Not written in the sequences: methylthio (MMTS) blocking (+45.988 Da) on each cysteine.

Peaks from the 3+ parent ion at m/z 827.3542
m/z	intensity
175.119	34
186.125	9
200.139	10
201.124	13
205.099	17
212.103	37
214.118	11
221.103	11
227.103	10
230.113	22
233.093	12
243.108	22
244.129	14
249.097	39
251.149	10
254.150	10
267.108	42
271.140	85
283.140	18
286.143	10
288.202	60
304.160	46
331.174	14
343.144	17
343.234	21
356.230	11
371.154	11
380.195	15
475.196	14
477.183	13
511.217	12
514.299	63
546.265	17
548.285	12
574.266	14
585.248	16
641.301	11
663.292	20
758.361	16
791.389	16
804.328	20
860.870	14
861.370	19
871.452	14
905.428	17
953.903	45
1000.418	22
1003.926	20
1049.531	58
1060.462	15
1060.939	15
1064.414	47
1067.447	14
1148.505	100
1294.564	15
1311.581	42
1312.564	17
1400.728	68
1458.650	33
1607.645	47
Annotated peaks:
y1 +R 175.119
y2 +E 304.160
y5 +TEE 663.292
y6 +K 791.389
y7 +N 905.428
y9 +NE 1148.505
y10 +Y 1311.581
y11 +F 1458.650
y12 +C 1607.645
y12^2 804.328
y13^2 +I 860.870
y15^2 +AD 953.903
y17^2 +NV 1060.462
b2 +MT 233.093
b4 +QN 475.196
b5 +V 574.266
y10-NH3 1294.564
b3-H2O 343.144
a2 205.099
y13^2 M+1 861.370
Candidates, best first: {"MTQNVADICFYNENKTEEER": "secure, 99%"}
Molecular formula: C102H158N28O38S3
Calculated monoisotopic mass: 2479.0454 Da
Precursor error: -1.9 ppm
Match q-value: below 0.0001
Source protein: ADP-ribosylation factor guanine nucleotide-exchange factor SEC7 (SEC7, P11075)
Residues: 1499-1518
Species: Saccharomyces cerevisiae
Neutral mass: 2479.041 Da

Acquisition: Sample: Saccharomyces cerevisiae. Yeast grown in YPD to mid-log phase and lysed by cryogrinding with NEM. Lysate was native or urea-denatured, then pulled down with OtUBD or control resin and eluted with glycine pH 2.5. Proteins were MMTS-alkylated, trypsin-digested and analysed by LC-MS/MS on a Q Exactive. Recorded for this sample: material: whole cell lysate, affinity pulldown eluate; medium: YPD; time: mid-exponential phase. Cleaved with trypsin. Note that the instrument was Q Exactive.